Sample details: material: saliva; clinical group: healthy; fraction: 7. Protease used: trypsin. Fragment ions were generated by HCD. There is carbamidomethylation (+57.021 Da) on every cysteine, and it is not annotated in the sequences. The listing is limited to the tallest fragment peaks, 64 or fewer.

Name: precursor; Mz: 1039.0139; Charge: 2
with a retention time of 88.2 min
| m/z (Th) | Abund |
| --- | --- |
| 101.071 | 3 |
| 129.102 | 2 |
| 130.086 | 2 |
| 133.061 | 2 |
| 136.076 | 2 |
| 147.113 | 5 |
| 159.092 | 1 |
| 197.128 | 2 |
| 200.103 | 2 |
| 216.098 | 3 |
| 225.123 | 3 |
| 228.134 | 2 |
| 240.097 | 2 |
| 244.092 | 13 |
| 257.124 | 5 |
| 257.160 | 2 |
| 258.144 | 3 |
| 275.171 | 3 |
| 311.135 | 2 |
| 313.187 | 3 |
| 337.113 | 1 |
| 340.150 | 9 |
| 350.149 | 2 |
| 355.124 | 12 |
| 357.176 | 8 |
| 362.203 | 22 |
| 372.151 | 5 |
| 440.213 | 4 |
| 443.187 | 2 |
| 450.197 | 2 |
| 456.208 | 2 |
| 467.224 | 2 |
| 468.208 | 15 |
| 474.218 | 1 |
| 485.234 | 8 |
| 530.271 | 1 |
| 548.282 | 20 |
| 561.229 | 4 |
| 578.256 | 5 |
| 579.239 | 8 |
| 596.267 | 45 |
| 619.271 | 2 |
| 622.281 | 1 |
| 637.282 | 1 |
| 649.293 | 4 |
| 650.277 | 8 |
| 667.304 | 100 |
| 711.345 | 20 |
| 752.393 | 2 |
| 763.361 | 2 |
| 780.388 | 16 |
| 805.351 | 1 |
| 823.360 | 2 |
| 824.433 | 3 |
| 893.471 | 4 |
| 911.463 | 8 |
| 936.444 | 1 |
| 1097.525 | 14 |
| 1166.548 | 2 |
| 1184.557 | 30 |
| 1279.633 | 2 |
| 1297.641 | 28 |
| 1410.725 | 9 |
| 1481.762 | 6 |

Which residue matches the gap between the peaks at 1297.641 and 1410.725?
The separation is 113.084, consistent with leucine or isoleucine (L/I) at residue mass 113.084.

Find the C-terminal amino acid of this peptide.
Lysine (K)

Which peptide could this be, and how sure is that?
[Gln->pyro-Glu]-QLDQQAIISGESIYWSQK 0.99

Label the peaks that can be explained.
- 101.071: imm Q
- 129.102: y1-18
- 130.086: y1-17
- 136.076: imm Y
- 147.113: y1
- 159.092: imm W
- 197.128: a2
- 200.103: internal QA
- 216.098: internal SQ
- 225.123: b2
- 244.092: internal DQ
- 257.124: internal QQ
- 257.160: y2-18
- 258.144: y2-17
- 275.171: y2
- 313.187: internal QAI
- 340.150: b3
- 350.149: internal YW
- 357.176: internal LDQ
- 362.203: y3
- 372.151: internal DQQ
- 440.213: a4
- 443.187: internal DQQA
- 450.197: b4-18
- 468.208: b4
- 485.234: internal LDQQ
- 530.271: y4-18
- 548.282: y4
- 578.256: b5-18
- 579.239: b5-17
- 596.267: b5
- 649.293: b6-18
- 650.277: b6-17
- 667.304: b6
- 711.345: y5
- 752.393: a7
- 763.361: b7-17
- 780.388: b7
- 824.433: y6
- 893.471: b8
- 911.463: y7
- 1097.525: y9
- 1184.557: y10
- 1279.633: y11-18
- 1297.641: y11
- 1410.725: y12
- 1481.762: y13

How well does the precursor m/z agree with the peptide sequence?
The calculated m/z equals 1039.0155; accordingly, the error equals -1.5 ppm.

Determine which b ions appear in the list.
b2, b3, b4, b5, b6, b7 and b8.

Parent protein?
Alpha-2-macroglobulin-like protein 1 (A2ML1, A8K2U0), residues 1159 to 1176.

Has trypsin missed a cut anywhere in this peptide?
Missed cleavages: none.